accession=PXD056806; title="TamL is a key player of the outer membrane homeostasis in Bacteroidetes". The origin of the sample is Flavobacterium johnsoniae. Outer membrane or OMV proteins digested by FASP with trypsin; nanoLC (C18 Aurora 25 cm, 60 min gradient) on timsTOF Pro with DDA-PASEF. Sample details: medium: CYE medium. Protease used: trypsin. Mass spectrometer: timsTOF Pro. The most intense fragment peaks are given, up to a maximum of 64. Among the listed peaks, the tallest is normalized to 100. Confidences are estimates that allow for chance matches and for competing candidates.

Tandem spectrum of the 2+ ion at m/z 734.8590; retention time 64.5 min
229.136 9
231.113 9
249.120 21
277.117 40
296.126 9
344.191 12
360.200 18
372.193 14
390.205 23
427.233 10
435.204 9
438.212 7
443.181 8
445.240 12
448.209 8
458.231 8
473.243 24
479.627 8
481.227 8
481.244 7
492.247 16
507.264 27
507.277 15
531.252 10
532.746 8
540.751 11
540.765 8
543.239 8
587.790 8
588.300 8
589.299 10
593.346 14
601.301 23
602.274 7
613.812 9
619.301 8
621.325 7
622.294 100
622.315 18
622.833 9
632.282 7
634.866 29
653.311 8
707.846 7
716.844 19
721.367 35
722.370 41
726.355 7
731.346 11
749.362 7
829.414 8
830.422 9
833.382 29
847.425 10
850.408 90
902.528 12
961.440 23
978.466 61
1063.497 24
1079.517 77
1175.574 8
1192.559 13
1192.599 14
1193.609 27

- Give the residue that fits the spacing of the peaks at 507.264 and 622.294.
  Taking the difference yields 115.030, in agreement with aspartate (D), residue mass 115.027.

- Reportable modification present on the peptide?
  Negative.

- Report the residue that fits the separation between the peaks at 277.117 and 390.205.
  The interval measures 113.088 and matches leucine or isoleucine (L/I), residue mass 113.084.

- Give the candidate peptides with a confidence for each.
  EFLTQEVDFANR
Confidence: very high

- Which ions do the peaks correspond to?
  - a2, 249.120
- b2, 277.117
- y3, 360.200
- b3-H2O, 372.193
- b3, 390.205
- b4-H2O, 473.243
- y8-NH3++, 481.227
- y4, 507.264
- y9-H2O++, 531.252
- y10-H2O++, 587.790
- b5-H2O, 601.301
- b5-NH3, 602.274
- b5, 619.301
- y5, 622.294
- y6, 721.367
- precursor-NH3++, 726.355
- b7-H2O, 829.414
- y7-NH3, 833.382
- b7, 847.425
- y7, 850.408
- y8-NH3, 961.440
- y8, 978.466
- y9, 1079.517
- y10-NH3, 1175.574
- y10, 1192.599

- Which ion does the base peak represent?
  The ion at m/z 622.294 is y5, corresponding to the last 5 residues (DFANR), charge 1+.

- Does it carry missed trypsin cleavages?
  No.

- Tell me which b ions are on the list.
  b2, b3, b5 and b7.